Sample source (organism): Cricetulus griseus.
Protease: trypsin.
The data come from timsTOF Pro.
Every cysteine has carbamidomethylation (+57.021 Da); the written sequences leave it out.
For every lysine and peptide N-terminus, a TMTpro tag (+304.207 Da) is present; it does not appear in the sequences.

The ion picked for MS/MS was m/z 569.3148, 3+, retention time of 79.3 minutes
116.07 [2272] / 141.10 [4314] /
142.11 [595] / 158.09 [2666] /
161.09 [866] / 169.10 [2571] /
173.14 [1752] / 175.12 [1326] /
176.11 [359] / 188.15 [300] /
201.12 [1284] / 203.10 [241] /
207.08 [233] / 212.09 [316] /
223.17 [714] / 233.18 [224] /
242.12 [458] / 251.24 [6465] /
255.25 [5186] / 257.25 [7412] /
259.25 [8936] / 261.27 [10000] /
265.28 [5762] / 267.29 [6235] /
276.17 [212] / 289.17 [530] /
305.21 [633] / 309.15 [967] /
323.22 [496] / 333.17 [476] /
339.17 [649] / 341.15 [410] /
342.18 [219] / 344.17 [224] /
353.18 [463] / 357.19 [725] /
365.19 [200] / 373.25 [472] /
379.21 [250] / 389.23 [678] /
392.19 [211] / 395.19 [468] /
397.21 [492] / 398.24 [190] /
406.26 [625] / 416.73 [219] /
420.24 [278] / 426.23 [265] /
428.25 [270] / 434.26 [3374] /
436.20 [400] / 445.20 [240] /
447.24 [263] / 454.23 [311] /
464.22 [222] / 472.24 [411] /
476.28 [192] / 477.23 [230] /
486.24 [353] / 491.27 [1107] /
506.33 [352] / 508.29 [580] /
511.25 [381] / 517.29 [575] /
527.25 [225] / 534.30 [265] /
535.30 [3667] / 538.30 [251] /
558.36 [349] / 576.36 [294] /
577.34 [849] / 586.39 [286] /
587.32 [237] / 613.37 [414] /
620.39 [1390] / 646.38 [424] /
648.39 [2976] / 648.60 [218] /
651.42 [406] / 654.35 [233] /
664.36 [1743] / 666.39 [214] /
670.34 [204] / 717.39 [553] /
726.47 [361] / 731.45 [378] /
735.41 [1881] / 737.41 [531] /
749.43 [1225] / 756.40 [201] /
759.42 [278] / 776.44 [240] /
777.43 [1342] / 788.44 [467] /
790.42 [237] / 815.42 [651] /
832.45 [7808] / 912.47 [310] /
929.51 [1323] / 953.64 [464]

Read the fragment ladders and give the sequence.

Precursor (3+) at m/z 569.3148: neutral mass 1704.923 Da.

y series, read from the C-terminus, beginning at water plus a proton (19.018):
y1 175.12: +156.10 = R
y2 276.17: +101.05 = T
y4 476.28: +200.11 = a gap that could be L/I + S, or T + V
y5 577.34: +101.06 = T
y6 664.36: +87.02 = S
y7 735.41: +71.05 = A
y8 832.45: +97.04 = P
y9 929.51: +97.06 = P
The last y ion falls 776.42 short of MH+, which corresponds to a gap, left open

From a start of one proton (1.007), the b ions read from the N-terminal end:
b1 434.26: +433.25 = E with the terminal +304.21
b2 535.30: +101.04 = T
b3 648.39: +113.09 = L/I
b4 777.43: +129.04 = E

Sequence with mass gaps: ETLEPPAST[200.11 Da]TR. Any L could be I.

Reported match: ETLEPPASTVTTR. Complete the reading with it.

VT weighs 200.116, for the gap of 200.11.
The peptide's calculated mass is 1704.922 Da.

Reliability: 99%
Peak annotations: 158.09 = y_1-NH3; 175.12 = y_1; 276.17 = y_2; 289.17 = y_5++; 305.21 = cleaved tag; 395.19 = internal EPPA; 406.26 = a_1; 416.73 = y_8++; 434.26 = b_1; 454.23 = internal PPAST; 476.28 = y_4; 517.29 = b_2-H2O; 535.30 = b_2; 577.34 = y_5; 620.39 = a_3; 648.39 = b_3; 664.36 = y_6; 717.39 = y_7-H2O; 735.41 = y_7; 749.43 = a_4; 759.42 = b_4-H2O; 777.43 = b_4; 815.42 = y_8-NH3; 832.45 = y_8; 912.47 = y_9-NH3; 929.51 = y_9